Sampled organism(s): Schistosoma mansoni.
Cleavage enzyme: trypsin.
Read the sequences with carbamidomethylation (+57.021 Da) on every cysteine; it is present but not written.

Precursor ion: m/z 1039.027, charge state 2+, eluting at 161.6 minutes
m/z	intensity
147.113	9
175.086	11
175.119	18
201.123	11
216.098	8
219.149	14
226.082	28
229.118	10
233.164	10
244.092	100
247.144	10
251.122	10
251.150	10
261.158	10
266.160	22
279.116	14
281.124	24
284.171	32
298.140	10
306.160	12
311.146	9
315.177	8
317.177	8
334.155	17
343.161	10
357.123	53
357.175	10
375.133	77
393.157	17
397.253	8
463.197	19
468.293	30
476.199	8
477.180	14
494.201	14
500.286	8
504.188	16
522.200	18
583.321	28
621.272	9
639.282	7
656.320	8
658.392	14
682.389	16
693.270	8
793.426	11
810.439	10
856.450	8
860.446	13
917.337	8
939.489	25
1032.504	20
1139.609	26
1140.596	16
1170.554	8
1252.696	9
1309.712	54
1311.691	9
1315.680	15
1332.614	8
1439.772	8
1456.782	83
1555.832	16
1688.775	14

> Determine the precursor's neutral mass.
Evaluating 2 × (m/z − 1.00728) gives 2076.039 Da.

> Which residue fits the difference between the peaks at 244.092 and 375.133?
Between the peaks lies a gap of 131.041, matching methionine (M), for which the residue mass is 131.040.

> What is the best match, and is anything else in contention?
ENMFVFGLTVEQVDALHK, 99%

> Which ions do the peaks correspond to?
244.092 -> b2; 1456.782 -> y13; 375.133 -> b3; 1309.712 -> y12; 357.123 -> b3-H2O; 284.171 -> y2; 468.293 -> y4; 226.082 -> b2-H2O; 583.321 -> y5; 1139.609 -> y10; 939.489 -> y8; 266.160 -> y2-H2O; 522.200 -> b4; 393.157 -> internal NMF; 1555.832 -> y14; 504.188 -> b4-H2O; 682.389 -> y6; 279.116 -> internal MF; 219.149 -> internal FV-CO; 201.123 -> internal TV; 793.426 -> y7-NH3; 229.118 -> internal VE; 251.122 -> internal MF-CO; 247.144 -> internal FV; 357.175 -> internal VEQ; 343.161 -> internal QVD; 810.439 -> y7; 251.150 -> internal LH; 621.272 -> b5; 147.113 -> y1; 1252.696 -> y11; 397.253 -> y3; 1439.772 -> y13-NH3; 216.098 -> a2

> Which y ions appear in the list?
y1, y2, y3, y4, y5, y6, y7, y8, y10, y11, y12, y13 and y14.

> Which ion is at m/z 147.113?
m/z 147.113: y1, the last residue (K), charge 1+.

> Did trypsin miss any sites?
Missed sites: 0.